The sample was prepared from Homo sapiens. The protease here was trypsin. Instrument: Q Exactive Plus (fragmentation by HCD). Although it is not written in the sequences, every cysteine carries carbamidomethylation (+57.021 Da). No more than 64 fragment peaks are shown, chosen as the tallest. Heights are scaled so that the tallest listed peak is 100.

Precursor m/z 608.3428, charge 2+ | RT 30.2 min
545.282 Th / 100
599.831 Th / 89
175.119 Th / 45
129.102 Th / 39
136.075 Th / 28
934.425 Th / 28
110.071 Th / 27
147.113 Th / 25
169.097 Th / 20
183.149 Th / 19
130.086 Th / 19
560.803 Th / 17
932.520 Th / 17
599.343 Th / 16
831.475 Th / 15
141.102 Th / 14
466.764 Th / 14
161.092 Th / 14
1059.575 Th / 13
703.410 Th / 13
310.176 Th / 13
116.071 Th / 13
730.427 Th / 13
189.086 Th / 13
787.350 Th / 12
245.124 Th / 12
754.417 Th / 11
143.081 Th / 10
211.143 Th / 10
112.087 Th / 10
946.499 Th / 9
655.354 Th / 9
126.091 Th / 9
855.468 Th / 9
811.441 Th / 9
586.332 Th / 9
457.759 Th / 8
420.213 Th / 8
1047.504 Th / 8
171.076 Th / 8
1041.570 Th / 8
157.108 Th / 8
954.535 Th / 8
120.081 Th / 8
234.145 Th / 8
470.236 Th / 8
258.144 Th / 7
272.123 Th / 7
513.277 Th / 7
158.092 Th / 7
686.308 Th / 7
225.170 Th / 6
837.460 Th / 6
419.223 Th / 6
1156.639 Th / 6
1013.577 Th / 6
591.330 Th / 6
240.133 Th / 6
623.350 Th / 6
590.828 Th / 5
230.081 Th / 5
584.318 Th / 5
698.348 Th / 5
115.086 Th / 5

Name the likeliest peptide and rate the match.
RLNEAAVTVSR, 0.99

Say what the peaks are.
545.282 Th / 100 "?"
599.831 Th / 89 "precursor-NH3 2+"
175.119 Th / 45 "y1"
129.102 Th / 39 "?"
136.075 Th / 28 "?"
934.425 Th / 28 "?"
110.071 Th / 27 "?"
147.113 Th / 25 "?"
169.097 Th / 20 "?"
183.149 Th / 19 "?"
130.086 Th / 19 "?"
560.803 Th / 17 "?"
932.520 Th / 17 "?"
599.343 Th / 16 "precursor-H2O 2+"
831.475 Th / 15 "?"
141.102 Th / 14 "?"
466.764 Th / 14 "?"
161.092 Th / 14 "?"
1059.575 Th / 13 "y10"
703.410 Th / 13 "y7"
310.176 Th / 13 "?"
116.071 Th / 13 "?"
730.427 Th / 13 "?"
189.086 Th / 13 "?"
787.350 Th / 12 "?"
245.124 Th / 12 "y2-NH3"
754.417 Th / 11 "b7"
143.081 Th / 10 "?"
211.143 Th / 10 "?"
112.087 Th / 10 "imm(R-NH3)"
946.499 Th / 9 "y9"
655.354 Th / 9 "b6"
126.091 Th / 9 "?"
855.468 Th / 9 "b8"
811.441 Th / 9 "?"
586.332 Th / 9 "?"
457.759 Th / 8 "?"
420.213 Th / 8 "?"
1047.504 Th / 8 "?"
171.076 Th / 8 "?"
1041.570 Th / 8 "b10"
157.108 Th / 8 "y1-H2O"
954.535 Th / 8 "b9"
120.081 Th / 8 "?"
234.145 Th / 8 "?"
470.236 Th / 8 "?"
258.144 Th / 7 "?"
272.123 Th / 7 "internal EAA"
513.277 Th / 7 "b4"
158.092 Th / 7 "y1-NH3"
686.308 Th / 7 "?"
225.170 Th / 6 "?"
837.460 Th / 6 "b8-H2O"
419.223 Th / 6 "?"
1156.639 Th / 6 "?"
1013.577 Th / 6 "a10"
591.330 Th / 6 "?"
240.133 Th / 6 "?"
623.350 Th / 6 "?"
590.828 Th / 5 "?"
230.081 Th / 5 "?"
584.318 Th / 5 "b5"
698.348 Th / 5 "?"
115.086 Th / 5 "?"

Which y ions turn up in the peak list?
y1, y7, y9 and y10.